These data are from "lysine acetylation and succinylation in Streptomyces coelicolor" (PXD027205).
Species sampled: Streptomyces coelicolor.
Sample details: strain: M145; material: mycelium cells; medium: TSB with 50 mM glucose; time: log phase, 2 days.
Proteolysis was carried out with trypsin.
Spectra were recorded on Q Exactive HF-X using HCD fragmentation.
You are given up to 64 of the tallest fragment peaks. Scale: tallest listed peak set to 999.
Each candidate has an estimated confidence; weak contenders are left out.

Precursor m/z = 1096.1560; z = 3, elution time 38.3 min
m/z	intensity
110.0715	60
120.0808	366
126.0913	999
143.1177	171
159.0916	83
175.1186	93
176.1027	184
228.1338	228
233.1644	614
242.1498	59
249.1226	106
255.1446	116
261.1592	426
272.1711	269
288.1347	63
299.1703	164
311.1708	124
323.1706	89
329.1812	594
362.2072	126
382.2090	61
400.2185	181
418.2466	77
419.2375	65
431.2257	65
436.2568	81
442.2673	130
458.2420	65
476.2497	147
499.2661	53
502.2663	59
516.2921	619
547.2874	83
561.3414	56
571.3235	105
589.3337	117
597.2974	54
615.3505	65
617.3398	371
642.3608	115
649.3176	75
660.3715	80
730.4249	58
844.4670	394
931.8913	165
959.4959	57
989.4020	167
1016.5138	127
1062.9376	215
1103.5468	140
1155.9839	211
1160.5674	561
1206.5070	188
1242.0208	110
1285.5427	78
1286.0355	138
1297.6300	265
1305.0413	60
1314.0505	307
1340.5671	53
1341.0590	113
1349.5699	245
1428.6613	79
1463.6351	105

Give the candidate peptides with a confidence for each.
1. LFTGK(ac)AGSATWFDC(cam)NC(cam)MHGSGDNITPFPR [secure]

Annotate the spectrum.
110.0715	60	immonium H
120.0808	366	immonium F
126.0913	999	immonium K(ac)-NH3
143.1177	171	immonium K(ac)
159.0916	83	immonium W
175.1186	93	y1
176.1027	184	?
228.1338	228	internal GK(ac)
233.1644	614	a2
242.1498	59	internal K(ac)A
249.1226	106	internal FT
255.1446	116	y2-NH3
261.1592	426	b2
272.1711	269	y2
288.1347	63	internal TW
299.1703	164	internal GK(ac)A
311.1708	124	internal TGK(ac)-H2O
323.1706	89	?
329.1812	594	internal TGK(ac)
362.2072	126	b3
382.2090	61	?
400.2185	181	internal TGK(ac)A
418.2466	77	?
419.2375	65	y3
431.2257	65	?
436.2568	81	?
442.2673	130	?
458.2420	65	?
476.2497	147	internal FTGK(ac)
499.2661	53	y4-NH3
502.2663	59	?
516.2921	619	y4
547.2874	83	?
561.3414	56	a5
571.3235	105	b5-H2O
589.3337	117	b5
597.2974	54	?
615.3505	65	?
617.3398	371	y5
642.3608	115	b6-H2O
649.3176	75	y12²⁺
660.3715	80	b6
730.4249	58	y6
844.4670	394	y7
931.8913	165	y16²⁺
959.4959	57	y8
989.4020	167	y17²⁺
1016.5138	127	y9
1062.9376	215	y18²⁺
1103.5468	140	y10
1155.9839	211	y19²⁺
1160.5674	561	y11
1206.5070	188	y20²⁺
1242.0208	110	y21²⁺
1285.5427	78	y22²⁺
1286.0355	138	y22²⁺+i
1297.6300	265	y12
1305.0413	60	y23-H2O²⁺
1314.0505	307	y23²⁺
1340.5671	53	y24-H2O²⁺
1341.0590	113	y24-NH3²⁺
1349.5699	245	y24²⁺
1428.6613	79	y13
1463.6351	105	?

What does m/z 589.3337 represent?
mz=589.3337; ion=b5; description=the first 5 residues (LFTGK), charge 1+

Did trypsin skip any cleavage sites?
Zero missed sites.

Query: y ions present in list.
y1, y2, y3, y4, y5, y6, y7, y8, y9, y10, y11, y12, y13, y16, y17, y18, y19, y20, y21, y22, y23 and y24.